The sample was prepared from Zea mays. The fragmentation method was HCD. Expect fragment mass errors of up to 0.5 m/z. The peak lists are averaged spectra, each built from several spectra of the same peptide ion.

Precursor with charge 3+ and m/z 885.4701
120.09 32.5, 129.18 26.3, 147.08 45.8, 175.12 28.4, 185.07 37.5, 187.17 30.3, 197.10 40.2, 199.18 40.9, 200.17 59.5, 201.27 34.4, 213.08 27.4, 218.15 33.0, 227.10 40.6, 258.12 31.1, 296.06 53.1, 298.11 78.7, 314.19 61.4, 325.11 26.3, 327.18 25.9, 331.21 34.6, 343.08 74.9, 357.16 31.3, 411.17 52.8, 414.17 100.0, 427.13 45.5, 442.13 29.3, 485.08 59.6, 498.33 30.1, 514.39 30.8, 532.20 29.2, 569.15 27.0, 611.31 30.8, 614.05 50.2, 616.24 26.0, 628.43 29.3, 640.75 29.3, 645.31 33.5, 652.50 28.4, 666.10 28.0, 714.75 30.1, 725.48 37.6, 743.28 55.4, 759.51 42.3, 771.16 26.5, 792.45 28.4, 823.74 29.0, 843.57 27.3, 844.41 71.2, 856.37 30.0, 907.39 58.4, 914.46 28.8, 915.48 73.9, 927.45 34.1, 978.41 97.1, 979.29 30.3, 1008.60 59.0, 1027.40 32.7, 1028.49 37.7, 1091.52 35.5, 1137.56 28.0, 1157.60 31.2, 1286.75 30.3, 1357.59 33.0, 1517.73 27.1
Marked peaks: 147.08: y1 +K | 218.15: y2 +A | 331.21: y3 +I | 645.31: y6 +DAQ | 792.45: y7 +M(+15.99) | 907.39: y8 +D | 978.41: y9 +A | 1091.52: y10 +I | 1517.73: y14 | 759.51: y14++ | 823.74: y15++ +E | 227.10: b2 +IL | 298.11: b3 +A | 411.17: b4 +L | 327.18: b6++ +IE | 1008.60: b10 | 1137.56: b11 +E | 200.17: y2-H2O | 652.50: b13-H2O++ | 199.18: a2 | 979.29: y9 isotope
Ranking:
1) ILALIEAGNIEPSELIADM(+15.99)DAQIAK	near certain, 99%
PTMs: oxidation on M19; Molecular formula: C116H196N28O40S; Calculated monoisotopic mass: 2653.3884 Da; Matched intensity: 35%; Order not fixed by the main ion series: I5-E6, A7-I10, P12-L15, D20-Q22